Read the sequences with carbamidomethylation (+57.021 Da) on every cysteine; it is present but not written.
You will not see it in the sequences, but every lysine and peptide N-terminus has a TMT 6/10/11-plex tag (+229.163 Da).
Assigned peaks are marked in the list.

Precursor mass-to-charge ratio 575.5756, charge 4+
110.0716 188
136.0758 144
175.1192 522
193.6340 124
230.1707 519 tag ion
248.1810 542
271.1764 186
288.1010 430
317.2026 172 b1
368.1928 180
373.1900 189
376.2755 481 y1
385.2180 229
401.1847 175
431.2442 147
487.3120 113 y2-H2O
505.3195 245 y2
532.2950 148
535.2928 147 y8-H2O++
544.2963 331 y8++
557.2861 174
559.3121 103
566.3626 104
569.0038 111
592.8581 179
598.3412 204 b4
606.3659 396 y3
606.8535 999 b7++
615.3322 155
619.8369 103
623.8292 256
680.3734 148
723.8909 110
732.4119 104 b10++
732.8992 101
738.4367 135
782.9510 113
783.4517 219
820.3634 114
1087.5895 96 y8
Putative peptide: SPPSQEKPPGTETEK
Match confidence: very high
Runners-up: n/a
PTMs: only the fixed ones | Molecular formula: C92[13C]12H170N21[15N]3O33 | Backbone bonds with an ion: 7 of 14 | From protein: Transmembrane protein 186 (Tmem186, Q4KLZ1) | Location: 41-55 | Protein's organism: Rattus norvegicus | Order not shown by the fragments: P2-S4, Q5-K7, P8-G10, T11-E12

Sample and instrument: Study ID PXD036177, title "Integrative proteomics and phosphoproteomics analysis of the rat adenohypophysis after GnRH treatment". Biological source: Rattus norvegicus. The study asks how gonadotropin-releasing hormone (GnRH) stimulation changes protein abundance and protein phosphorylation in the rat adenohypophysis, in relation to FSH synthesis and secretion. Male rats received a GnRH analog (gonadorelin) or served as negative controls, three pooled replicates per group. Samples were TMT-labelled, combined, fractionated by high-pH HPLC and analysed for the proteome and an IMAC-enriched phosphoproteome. Sample conditions: material: adenohypophysis; multiplexed conditions: negative control and GnRH (gonadorelin) treated. Cleavage enzyme: trypsin. The instrument was Q Exactive HF, and the fragmentation method was HCD.